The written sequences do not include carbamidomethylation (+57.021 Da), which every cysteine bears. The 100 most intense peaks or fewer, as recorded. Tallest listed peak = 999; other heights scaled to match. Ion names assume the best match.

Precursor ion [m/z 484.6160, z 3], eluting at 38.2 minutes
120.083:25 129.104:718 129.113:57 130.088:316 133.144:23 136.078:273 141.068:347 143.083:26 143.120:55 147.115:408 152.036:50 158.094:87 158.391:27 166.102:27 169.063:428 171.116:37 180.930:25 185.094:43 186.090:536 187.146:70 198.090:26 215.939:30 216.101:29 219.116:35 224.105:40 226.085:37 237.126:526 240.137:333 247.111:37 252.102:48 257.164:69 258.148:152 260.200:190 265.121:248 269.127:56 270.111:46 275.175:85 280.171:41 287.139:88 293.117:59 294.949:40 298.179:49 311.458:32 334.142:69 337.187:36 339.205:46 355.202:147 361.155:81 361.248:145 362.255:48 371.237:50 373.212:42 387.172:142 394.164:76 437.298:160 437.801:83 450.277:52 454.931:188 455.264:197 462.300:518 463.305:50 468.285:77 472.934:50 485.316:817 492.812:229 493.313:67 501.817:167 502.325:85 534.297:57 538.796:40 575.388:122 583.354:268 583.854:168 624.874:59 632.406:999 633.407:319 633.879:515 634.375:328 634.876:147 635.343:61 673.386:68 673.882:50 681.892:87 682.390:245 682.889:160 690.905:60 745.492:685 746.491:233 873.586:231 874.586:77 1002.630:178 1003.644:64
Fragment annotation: y1 +K (147.12), y2 +I (260.20), y3 +T (361.25), y4 +T (462.30), y5 +I (575.39), y6 +G (632.41), y7 +L (745.49), y8 +K (873.59), y8^2+ (437.30), y9 +E (1002.63), y9^2+ (501.82), y1-H2O (129.10), y1-NH3 (130.09), y9-H2O^2+ (492.81), internal EKL (371.24), internal GITT (373.21), imm(F) (120.08), y3 iso1 (362.26), y8^2+ iso1 (437.80), y4 iso1 (463.31), y9-H2O^2+ iso1 (493.31), y6 iso1 (633.41), y7 iso1 (746.49), y8 iso1 (874.59)
Possible sequences: {"[Carbamyl]-KMFEKLGITTIK": 0.90, "K[Carbamyl]MFEKLGITTIK": 0.10}
Localization is not certain.
Calculated monoisotopic mass: 1450.8218 Da
Error: +3.0 ppm
Observed mass: 1450.826 Da
Residues whose order the peaks leave open: K1-F3

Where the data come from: Sampled organism(s): Homo sapiens. Ions fragmented via HCD.